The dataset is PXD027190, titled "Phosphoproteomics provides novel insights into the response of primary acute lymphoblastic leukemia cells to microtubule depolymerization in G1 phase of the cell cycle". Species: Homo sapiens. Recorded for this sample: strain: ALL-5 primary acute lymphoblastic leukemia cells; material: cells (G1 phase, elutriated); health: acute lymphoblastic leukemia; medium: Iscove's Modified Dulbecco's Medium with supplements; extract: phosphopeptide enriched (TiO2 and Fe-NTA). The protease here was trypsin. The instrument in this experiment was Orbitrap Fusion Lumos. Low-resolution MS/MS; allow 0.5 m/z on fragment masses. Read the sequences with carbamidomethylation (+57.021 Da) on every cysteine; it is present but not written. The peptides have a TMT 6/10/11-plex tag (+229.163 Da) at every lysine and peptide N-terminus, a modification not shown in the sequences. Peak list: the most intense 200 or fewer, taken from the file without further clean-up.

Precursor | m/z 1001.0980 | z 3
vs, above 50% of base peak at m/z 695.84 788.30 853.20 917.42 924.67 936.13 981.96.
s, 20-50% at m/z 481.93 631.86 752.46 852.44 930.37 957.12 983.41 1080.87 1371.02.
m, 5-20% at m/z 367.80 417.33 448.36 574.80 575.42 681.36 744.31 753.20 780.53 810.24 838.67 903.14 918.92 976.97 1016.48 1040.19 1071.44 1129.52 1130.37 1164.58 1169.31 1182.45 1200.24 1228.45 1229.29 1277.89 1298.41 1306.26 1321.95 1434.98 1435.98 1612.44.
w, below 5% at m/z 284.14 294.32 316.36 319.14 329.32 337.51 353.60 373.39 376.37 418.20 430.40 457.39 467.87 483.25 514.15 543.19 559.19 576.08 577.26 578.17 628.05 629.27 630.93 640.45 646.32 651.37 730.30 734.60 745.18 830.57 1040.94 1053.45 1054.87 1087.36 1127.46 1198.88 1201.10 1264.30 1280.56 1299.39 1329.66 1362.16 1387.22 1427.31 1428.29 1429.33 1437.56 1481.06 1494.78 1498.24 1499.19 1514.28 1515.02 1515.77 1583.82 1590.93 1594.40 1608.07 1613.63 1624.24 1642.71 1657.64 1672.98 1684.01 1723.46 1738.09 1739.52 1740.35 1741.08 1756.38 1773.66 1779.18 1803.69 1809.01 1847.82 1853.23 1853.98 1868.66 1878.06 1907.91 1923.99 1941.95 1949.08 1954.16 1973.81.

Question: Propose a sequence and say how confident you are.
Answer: KFVEWLQNAEEES[Phospho]ES[Phospho]EGEEN (prob. 0.99)

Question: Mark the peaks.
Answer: 448.36 [y4] | 744.31 [y6 +S[Phospho]E] | 1040.19 [y8 +S[Phospho]E] | 1169.31 [y9 +E] | 1298.41 [y10 +E] | 1427.31 [y11 +E] | 1498.24 [y12 +A] | 1612.44 [y13 +N] | 294.32 [b1^2 +K] | 734.60 [b2 +F] | 367.80 [b2^2] | 417.33 [b3^2 +V] | 481.93 [b4^2 +E] | 574.80 [b5^2 +W] | 631.86 [b6^2 +L] | 695.84 [b7^2 +Q] | 752.46 [b8^2 +N] | 788.30 [b9^2 +A] | 852.44 [b10^2 +E] | 917.42 [b11^2 +E] | 981.96 [b12^2 +E] | 1129.52 [b14^2 +S[Phospho]E] | 1277.89 [b16^2 +S[Phospho]E] | 1306.26 [b17^2 +G] | 1371.02 [b18^2 +E] | 1434.98 [b19^2 +E] | 646.32 [y6-H3PO4] | 1071.44 [y9-H3PO4] | 1200.24 [y10-H3PO4] | 1016.48 [b13-H3PO4^2] | 1080.87 [b14-H3PO4^2] | 1228.45 [b16-H3PO4^2] | 1321.95 [b18-H3PO4^2] | 745.18 [y6 isotope] | 1201.10 [y10-H3PO4 isotope] | 1299.39 [y10 isotope] | 1428.29 [y11 isotope] | 1499.19 [y12 isotope] | 1613.63 [y13 isotope]

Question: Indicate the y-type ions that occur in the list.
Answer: y4, y6, y8, y9, y10, y11, y12 and y13.

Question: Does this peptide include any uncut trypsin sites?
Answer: 1 missed, following K1.

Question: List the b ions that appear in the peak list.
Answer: b1, b2, b3, b4, b5, b6, b7, b8, b9, b10, b11, b12, b14, b16, b17, b18 and b19.